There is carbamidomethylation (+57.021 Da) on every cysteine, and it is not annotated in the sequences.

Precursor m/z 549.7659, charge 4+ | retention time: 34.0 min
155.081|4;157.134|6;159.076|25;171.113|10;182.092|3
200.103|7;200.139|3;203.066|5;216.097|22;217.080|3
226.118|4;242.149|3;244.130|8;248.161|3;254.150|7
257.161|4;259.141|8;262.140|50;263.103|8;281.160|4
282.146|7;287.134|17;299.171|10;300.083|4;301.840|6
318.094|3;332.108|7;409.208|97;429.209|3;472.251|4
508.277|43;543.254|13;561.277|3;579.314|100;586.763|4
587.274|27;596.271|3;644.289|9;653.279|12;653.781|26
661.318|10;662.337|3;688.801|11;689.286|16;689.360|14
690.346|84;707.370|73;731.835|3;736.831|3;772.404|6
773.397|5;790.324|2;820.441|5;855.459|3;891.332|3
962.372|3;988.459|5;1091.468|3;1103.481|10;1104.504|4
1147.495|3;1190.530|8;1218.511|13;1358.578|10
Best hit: SAGAKGDGKTDDSDAIQAVFDK - 0.99
Elemental formula: C91H146N26O37
Precursor mass error: +0.1 ppm
Matched intensity: 83%
Bonds covered: 17 of 21
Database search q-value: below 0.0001
Source protein: Rhamnogalacturonase A/B/Epimerase-like pectate lyase domain-containing protein (SMACR_09511, A0A8S8ZC93)
Protein's organism: Sordaria macrospora
Residues whose order the peaks leave open: S1-A2, K5-G6, T10-D11, D21-K22
Identified fragments: 159.08 b2, 171.11 AV internal, 200.10 QA internal, 200.14 AK internal, 203.07 DS internal, 216.10 b3, 217.08 TD internal, 242.15 IQ internal, 244.13 y2-18, 257.16 GAK internal, 259.14 a4, 262.14 y2, 263.10 FD internal, 287.13 b4, 299.17 QAV internal, 300.08 DDS-18 internal, 318.09 DDS internal, 332.11 TDD internal, 409.21 y3, 472.25 b6, 508.28 y4, 543.25 b12-18^2+, 579.31 y5, 586.76 b13-18^2+, 587.27 b7, 596.27 y11-17^2+, 644.29 b8, 653.28 b14^2+, 688.80 b15^2+, 689.36 y6-18, 690.35 y6-17, 707.37 y6, 736.83 b16-17^2+, 772.40 b9, 988.46 b11, 1103.48 b12, 1190.53 b13, 1358.58 b15-18

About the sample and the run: Origin (species): Sordaria macrospora. Recorded for this sample: strain: R19027 (wild type); genotype: wild type; genome: PRJNA391581; material: mycelium; time: 7 days; medium: BMM liquid medium; method: trypsin digestion, pH 8. The protein sample was treated with trypsin for digestion.